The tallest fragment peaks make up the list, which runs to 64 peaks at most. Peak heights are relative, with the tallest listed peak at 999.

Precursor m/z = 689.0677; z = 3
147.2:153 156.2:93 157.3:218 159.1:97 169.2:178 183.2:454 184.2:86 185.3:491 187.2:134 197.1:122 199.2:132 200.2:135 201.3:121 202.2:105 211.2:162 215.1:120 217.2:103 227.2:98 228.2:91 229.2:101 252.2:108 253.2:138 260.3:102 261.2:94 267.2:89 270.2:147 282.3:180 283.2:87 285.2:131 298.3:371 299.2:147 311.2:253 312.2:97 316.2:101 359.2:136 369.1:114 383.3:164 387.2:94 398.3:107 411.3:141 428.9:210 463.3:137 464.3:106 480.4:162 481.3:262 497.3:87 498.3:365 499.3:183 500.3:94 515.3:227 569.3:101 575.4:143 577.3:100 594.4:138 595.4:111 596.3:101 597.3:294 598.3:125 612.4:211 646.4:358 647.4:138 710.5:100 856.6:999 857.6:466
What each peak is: 147.2 y1, 260.3 y2, 359.2 y3, 575.4 y5, 646.4 y6, 856.6 y8, 428.9 y8^2, 185.3 b2, 298.3 b3, 411.3 b4, 498.3 b5, 612.4 b6, 710.5 b14^2, 480.4 b5-H2O, 594.4 b6-H2O, 647.4 y6+i, 857.6 y8+i
Suggested sequence: IAIISNPVNSTVPIASEVLK
Confidence in the match: 0.99
Lower-ranked matches: none
Chemical formula: C93H161N23O29; Calculated mass: 2064.1831 Da; Explained intensity: 42%; Backbone bonds with an ion: 11 of 19; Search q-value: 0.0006; From protein: Malate dehydrogenase (408950, A0A7M7R6T1); Precursor neutral mass: 2064.181 Da; Order not shown by the fragments: I1-A2, P7-V12, P13-I14, S16-E17

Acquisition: The sample was obtained from Apis mellifera. Sample details: material: hemocytes; extract: cell-surface tryptic shaving peptides. Digestion: trypsin. Acquired on Orbitrap Exploris 240 with HCD. Expect fragment mass errors of up to 0.5 m/z.